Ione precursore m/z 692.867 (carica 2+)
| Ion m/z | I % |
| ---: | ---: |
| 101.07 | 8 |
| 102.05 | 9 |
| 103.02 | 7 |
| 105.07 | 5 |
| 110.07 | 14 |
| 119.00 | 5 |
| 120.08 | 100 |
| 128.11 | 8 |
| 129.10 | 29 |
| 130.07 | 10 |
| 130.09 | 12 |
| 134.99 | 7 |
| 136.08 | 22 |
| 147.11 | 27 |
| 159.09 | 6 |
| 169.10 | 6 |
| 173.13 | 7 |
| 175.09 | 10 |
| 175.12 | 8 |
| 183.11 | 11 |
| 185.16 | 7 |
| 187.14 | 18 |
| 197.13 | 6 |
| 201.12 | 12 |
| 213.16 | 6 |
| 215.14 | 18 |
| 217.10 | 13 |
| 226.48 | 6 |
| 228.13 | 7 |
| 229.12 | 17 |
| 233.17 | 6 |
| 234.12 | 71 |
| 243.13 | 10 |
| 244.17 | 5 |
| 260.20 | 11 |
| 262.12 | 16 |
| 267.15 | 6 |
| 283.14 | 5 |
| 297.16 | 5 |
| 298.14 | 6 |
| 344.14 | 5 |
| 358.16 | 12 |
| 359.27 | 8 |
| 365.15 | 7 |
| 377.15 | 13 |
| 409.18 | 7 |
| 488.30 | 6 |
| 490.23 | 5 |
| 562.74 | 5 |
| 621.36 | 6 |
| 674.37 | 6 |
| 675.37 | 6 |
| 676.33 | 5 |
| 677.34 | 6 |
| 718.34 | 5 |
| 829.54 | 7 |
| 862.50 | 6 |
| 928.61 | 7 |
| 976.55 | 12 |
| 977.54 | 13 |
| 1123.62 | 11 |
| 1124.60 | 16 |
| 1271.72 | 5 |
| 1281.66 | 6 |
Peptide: NFFNDFLQVLK (almost certain)
Elemental formula: C67H97N15O17 | Monoisotopic mass: 1383.7187 Da | Explained intensity: 45% | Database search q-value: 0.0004 | Source protein: DNA topoisomerase 1 (TOP1, P04786) | Organism: Saccharomyces cerevisiae | Precursor neutral mass: 1383.719 Da
Marked peaks: 120.08 = immonium F, 234.12 = a2, 129.10 = y1-H2O, 147.11 = y1, 262.12 = b2, 377.15 = int. FND, 976.55 = y8, 130.09 = y1-NH3, 1123.62 = y9, 260.20 = y2, 359.27 = y3, 101.07 = immonium Q, 409.18 = b3, 862.50 = y7, 490.23 = int. NDFL

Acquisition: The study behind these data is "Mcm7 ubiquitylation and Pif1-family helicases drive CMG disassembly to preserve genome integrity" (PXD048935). Organism: Saccharomyces cerevisiae. IgG bead immunoprecipitation from S-phase yeast extracts; SDS-PAGE on 4-12% Bis-Tris gels; each lane cut into 40 slices, trypsin digested (GeLC40); LC-MS/MS on Orbitrap Exploris 480; Scaffold analysis. Conditions of this sample: strain: W303 background; material: cell extract immunoprecipitate; time: mid S-phase; extract: IgG immunoprecipitation, gel lane cut into 40 slices. Proteolysis: trypsin. The peptides were measured on Orbitrap Exploris 480.